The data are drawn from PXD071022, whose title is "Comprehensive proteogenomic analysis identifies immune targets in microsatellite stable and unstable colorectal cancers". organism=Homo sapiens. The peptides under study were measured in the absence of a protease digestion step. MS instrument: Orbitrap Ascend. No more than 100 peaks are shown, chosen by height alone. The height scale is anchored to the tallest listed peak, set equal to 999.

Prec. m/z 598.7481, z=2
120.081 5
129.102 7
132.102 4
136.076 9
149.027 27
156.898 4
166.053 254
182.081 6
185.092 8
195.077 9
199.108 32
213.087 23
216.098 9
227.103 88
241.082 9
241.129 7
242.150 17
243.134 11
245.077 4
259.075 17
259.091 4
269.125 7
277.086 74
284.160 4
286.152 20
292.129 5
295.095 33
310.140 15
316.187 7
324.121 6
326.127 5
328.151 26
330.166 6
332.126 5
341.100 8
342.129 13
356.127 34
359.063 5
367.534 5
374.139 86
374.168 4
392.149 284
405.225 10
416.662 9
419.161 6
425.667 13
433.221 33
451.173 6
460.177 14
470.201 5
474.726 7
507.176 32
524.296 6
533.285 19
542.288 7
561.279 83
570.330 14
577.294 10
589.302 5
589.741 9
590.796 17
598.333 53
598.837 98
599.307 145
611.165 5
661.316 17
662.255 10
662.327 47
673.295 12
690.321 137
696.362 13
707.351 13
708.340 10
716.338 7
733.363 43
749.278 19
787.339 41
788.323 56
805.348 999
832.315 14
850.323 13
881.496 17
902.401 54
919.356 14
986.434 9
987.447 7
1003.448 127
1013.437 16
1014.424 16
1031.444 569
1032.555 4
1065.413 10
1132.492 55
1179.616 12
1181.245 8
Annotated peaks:
120.08: immonium F
166.05: y(1)+
185.09: internal-DP-CO
199.11: internal-PE-CO
213.09: internal-DP
227.10: internal-PE
245.08: internal-ED
269.13: b(2)-NH3+
277.09: y(2)-H2O+
286.15: b(2)+
295.10: y(2)+
324.12: internal-EDP-H2O
328.15: y(3)-CH4SO+
342.13: internal-EDP
374.14: y(3)-H2O+
392.15: y(3)+
405.23: a(3)+
433.22: b(3)+
507.18: y(4)+
533.29: a(4)+
561.28: b(4)+
589.74: p-H2O++
662.33: a(5)+
673.30: b(5)-NH3+
690.32: b(5)+
787.34: b(6)-H2O+
788.32: b(6)-NH3+
805.35: b(6)+
902.40: b(7)+
1003.45: a(8)+
1013.44: b(8)-H2O+
1014.42: b(8)-NH3+
1031.44: b(8)+
Candidate sequences:
  REFQEDPEM[Oxidation] (0.99)
Modified residues: oxidation on M9 | Chemical formula: C49H73N13O20S | Bonds covered: 7 of 8 | Protein: Dedicator of cytokinesis protein 8 (DOCK8, Q8NF50) | Position in protein: 1614-1622 | Precursor neutral mass: 1195.482 Da